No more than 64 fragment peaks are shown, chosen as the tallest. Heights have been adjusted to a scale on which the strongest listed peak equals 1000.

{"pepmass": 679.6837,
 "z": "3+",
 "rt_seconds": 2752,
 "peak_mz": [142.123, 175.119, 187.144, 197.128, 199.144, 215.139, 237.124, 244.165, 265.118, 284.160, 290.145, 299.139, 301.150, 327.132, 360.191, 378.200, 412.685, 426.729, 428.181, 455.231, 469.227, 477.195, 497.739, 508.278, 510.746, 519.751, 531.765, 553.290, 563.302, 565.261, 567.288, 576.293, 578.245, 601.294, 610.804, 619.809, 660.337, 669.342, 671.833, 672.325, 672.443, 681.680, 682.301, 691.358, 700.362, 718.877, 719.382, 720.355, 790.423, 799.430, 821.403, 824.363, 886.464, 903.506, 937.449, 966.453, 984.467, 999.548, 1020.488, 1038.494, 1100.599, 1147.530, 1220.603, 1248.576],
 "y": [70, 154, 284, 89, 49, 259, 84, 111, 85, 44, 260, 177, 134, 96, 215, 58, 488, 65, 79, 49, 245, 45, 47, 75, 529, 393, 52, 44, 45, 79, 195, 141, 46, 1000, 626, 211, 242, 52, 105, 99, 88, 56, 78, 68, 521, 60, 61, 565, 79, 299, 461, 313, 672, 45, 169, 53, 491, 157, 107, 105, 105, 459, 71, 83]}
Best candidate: HRETNADITLSVVPVDDR, almost certain
PTMs: none
Neutral mass: 2036.029 Da
Residues whose order the peaks leave open: H1-D7, P14-D16
Annotation: y5 601.294, y8 886.464, b11-18^2 610.804, b9-18^2 510.746, y6 700.362, b7^2 412.685, b9^2 519.751, b7 824.363, y7 799.430, int(IT-28) 187.144, y2 290.145, int(IT) 215.139, b8^2 469.227, b12-18^2 660.337, b11^2 619.809, b10-18^2 567.288, b8 937.449, y9 999.548, y1 175.119, b10^2 576.293, y5^2 301.150, b9-18 1020.488, b9 1038.494, y10 1100.599, int(VP) 197.128, b11-18 1220.603, b13^2 M+1 719.382, b13^2 718.877, b12^2 669.342, int(VV) 199.144

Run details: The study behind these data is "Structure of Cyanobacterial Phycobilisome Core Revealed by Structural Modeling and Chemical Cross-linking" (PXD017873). The sample material stems from Synechocystis sp. PCC 6803 substr. GT-S. Conditions of this sample: treatment: BS3 chemical cross-linking. Digestion of the proteins employed trypsin. Spectra from Q Exactive HF.